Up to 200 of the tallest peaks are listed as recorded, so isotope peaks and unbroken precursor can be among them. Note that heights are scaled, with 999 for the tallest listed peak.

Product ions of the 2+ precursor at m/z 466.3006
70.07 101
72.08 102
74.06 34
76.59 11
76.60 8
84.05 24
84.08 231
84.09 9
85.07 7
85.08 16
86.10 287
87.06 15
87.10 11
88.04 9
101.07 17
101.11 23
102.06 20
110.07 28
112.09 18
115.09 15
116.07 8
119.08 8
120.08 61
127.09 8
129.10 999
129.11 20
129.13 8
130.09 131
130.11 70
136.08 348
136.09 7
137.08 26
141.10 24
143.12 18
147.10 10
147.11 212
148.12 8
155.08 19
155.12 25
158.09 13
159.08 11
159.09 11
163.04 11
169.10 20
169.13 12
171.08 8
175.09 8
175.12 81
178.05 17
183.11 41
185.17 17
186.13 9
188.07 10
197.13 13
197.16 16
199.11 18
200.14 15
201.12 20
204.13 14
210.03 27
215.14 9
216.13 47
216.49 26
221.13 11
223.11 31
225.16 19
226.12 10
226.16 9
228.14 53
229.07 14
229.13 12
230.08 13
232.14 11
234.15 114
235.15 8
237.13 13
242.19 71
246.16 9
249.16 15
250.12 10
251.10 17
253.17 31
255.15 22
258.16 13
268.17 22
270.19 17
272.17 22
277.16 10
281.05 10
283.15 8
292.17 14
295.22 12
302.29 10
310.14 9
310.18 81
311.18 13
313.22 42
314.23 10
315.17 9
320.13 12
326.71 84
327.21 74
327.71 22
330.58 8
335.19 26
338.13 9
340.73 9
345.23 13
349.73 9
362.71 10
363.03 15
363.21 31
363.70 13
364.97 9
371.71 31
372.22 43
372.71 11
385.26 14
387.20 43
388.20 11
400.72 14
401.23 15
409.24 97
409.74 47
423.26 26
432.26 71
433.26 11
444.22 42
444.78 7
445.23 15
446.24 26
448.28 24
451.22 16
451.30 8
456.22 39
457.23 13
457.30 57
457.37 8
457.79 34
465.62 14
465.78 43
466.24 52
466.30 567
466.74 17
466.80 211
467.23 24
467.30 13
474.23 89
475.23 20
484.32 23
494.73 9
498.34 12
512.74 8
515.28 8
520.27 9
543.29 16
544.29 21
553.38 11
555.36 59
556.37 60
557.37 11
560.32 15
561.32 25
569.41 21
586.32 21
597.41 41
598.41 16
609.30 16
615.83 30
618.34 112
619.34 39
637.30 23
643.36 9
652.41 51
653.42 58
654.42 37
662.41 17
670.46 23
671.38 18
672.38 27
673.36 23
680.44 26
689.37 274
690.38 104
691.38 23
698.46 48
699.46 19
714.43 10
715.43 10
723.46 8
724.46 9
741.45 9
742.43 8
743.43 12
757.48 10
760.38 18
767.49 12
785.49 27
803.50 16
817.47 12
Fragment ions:
* 147.11 = y1 +K
* 234.15 = y2 +S
* 335.19 = y3 +T
* 448.28 = y4 +L
* 662.41 = y6 +IT
* 270.19 = b2 +IR
* 484.32 = b4 +IT
* 597.41 = b5 +L
* 698.46 = b6 +T
* 349.73 = b6++
* 785.49 = b7 +S
* 129.10 = y1-H2O
* 130.09 = y1-NH3
* 216.13 = y2-H2O
* 253.17 = b2-NH3
* 680.44 = b6-H2O
* 340.73 = b6-H2O++
* 569.41 = a5
* 670.46 = a6
* 457.30 = parent-H2O++
* 457.79 = parent-NH3++
* 466.30 = parent++
* 74.06 = imm(T)
* 84.08 = imm(K-NH3)
* 86.10 = imm(L/I)
* 101.11 = imm(K)
* 112.09 = imm(R-NH3)
* 85.08 = imm(K-NH3) 13C
* 87.10 = imm(L/I) 13C
* 148.12 = y1 13C
* 235.15 = y2 13C
* 466.80 = parent++ 13C
* 598.41 = b5 13C
* 699.46 = b6 13C
Interpretation: IRITLTSK
Certainty: very likely, 95%
Mods: none | Molecular formula: C41H78N12O12 | Precursor error: +0.5 ppm | Explained intensity: 43% | Bond coverage: 5 of 7 | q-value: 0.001 | Species: Ectocarpus siliculosus | Measured neutral mass: 930.587 Da
Likely also present: SRAEVKAPGIIPR, charge 3, m/z 465.28; its peaks: y1 175.12, y2 272.17, b4 444.22, y4 498.34, b5 543.29, y5 555.36, y6 652.41, b6 671.38, b7 742.43

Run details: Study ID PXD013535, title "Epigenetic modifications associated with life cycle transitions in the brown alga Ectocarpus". The sample under study is from Ectocarpus siliculosus. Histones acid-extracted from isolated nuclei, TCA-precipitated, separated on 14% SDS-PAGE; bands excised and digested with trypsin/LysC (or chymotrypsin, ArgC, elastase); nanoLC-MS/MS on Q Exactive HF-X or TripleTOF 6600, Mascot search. The sample: strain: Ec32; material: histones from isolated nuclei; extract: acid-extracted histones, SDS-PAGE gel band, protease digest. The peptides come from proteins digested with trypsin. Tandem mass spectra were obtained on Q Exactive HF-X by means of HCD fragmentation.